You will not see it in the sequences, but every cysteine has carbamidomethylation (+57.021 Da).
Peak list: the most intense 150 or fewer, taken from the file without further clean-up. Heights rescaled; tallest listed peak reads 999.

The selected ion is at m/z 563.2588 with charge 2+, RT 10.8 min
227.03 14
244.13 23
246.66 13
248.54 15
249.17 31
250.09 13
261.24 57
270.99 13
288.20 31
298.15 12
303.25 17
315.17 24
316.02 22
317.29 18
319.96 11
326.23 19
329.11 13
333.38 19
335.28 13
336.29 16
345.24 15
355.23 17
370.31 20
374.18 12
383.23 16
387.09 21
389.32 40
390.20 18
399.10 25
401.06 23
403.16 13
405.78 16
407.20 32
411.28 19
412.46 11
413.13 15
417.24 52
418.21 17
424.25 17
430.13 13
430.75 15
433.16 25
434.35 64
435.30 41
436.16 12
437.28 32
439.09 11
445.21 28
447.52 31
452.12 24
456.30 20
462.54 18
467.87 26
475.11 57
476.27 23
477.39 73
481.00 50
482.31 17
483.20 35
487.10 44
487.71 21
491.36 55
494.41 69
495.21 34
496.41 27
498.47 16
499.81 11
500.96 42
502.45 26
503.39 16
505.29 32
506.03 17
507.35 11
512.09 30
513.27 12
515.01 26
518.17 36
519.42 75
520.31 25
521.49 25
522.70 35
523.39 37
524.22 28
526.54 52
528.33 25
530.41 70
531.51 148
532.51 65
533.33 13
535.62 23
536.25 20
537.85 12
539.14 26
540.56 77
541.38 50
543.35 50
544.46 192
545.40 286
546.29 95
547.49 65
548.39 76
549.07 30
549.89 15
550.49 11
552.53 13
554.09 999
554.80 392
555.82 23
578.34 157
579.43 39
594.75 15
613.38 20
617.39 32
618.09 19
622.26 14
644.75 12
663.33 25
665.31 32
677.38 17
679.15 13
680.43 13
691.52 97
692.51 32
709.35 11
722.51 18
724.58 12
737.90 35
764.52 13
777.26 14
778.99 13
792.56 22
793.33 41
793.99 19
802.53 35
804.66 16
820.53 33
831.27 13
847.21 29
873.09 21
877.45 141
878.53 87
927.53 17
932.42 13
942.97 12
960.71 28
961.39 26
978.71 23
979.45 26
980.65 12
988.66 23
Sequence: M(ox)TGEITSENK
Match confidence: 0.99
Formula: C44H76N12O20S
Calculated monoisotopic mass: 1124.5020 Da
Share of listed intensity explained: 33%
Protein: Putative transition state regulator Abh (abh, P39758)
Residues: 56-65
Observed mass: 1124.503 Da
Order not fixed by the main ion series: M1-T2, S7-E8
Assignments:
249.17  b(2)
261.24  y(2)
288.20  b(3)-H2O
417.24  b(4)-H2O
418.21  b(4)-H2O isotope
477.39  y(4)
530.41  b(5)-H2O
548.39  b(5)
554.09  precursor-H2O^2
578.34  y(5)
579.43  y(5) isotope
691.52  y(6)
692.51  y(6) isotope
802.53  y(7)-H2O
820.53  y(7)
877.45  y(8)
878.53  y(8) isotope
979.45  b(9)
980.65  b(9) isotope

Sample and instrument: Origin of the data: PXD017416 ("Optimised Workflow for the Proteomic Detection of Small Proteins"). Material from Bacillus subtilis subsp. subtilis str. 168 was analysed. The sample: strain: 168 trp+; material: cells (intracellular proteins); extract: Lys-C digest; method: LTQ Orbitrap Elite, CID. Tandem mass spectra were obtained by CID. Fragment m/z values are accurate only to about 0.5.